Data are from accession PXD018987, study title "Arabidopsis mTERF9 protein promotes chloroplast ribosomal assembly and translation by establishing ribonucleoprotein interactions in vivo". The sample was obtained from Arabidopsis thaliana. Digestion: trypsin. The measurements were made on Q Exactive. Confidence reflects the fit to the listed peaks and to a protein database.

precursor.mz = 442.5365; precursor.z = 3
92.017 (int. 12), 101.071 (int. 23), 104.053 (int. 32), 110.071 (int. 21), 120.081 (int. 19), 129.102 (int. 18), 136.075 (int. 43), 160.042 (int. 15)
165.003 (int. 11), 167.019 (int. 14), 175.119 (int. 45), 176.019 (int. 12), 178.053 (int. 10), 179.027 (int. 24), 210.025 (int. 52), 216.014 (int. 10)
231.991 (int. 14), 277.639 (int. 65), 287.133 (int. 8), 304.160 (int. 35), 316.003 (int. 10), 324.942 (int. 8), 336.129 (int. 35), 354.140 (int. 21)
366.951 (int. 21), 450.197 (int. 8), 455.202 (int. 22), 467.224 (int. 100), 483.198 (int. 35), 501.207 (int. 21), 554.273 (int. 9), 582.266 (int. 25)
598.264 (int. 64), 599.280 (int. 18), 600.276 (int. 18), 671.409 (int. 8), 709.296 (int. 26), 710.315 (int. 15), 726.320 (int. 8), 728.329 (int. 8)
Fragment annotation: 175.119 y1 | 304.160 y2 | 467.224 y3 | 598.264 y4 | 726.320 y5 | 354.140 b3 | 501.207 b4 | 600.276 b5 | 728.329 b6 | 287.133 y2-NH3 | 450.197 y3-NH3 | 709.296 y5-NH3 | 336.129 b3-H2O | 483.198 b4-H2O | 582.266 b5-H2O | 710.315 b6-H2O | 101.071 imm Q | 104.053 imm M | 110.071 imm H | 120.081 imm F | 136.075 imm Y
Rank 1: ESHFVQMYER, firm, 99%
PTMs: none
Formula: C58H84N16O18S
Error: +0.5 ppm
Backbone bonds with an ion: 7 of 9
Measured neutral mass: 1324.588 Da